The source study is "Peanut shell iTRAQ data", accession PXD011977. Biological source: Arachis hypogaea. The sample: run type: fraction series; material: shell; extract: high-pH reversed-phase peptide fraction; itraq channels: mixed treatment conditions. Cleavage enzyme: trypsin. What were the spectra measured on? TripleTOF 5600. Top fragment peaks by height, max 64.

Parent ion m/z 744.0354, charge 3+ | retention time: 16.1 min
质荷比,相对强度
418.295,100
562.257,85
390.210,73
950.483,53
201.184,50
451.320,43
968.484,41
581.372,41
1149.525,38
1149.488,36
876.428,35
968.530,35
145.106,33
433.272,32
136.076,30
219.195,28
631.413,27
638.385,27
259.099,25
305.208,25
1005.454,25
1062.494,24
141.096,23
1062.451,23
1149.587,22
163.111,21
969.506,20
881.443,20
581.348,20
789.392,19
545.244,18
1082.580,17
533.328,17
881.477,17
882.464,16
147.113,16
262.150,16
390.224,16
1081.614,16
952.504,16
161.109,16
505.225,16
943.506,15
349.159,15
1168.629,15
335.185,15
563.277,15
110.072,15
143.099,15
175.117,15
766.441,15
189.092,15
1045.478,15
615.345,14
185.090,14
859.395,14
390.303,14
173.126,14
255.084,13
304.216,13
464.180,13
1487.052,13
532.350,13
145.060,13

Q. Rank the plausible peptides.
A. {"[+304.2054]-IYGQDSISGESNLGDGASR": "99%"}

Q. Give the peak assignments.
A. {"b(1)": 418.30, "y(6)": 562.26, "y(4)": 390.21, "b(6)-H2O": 950.48, "b(6)": 968.48, "b(2)": 581.37, "y(12)": 1149.53, "y(9)": 876.43, "immonium Y": 136.08, "b(3)": 638.39, "y(10)": 1005.45, "y(11)": 1062.49, "y(8)": 789.39, "b(5)": 881.48, "y(2)": 262.15, "b(8)": 1168.63, "y(1)": 175.12, "b(4)": 766.44, "y(9)-NH3": 859.40, "a(1)": 390.30, "internal-YGQD": 464.18, "internal-SG": 145.06}

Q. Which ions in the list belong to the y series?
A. y1, y2, y4, y6, y8, y9, y10, y11 and y12.

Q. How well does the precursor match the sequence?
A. Referenced to the computed m/z of 744.0345, the error is +1.2 ppm.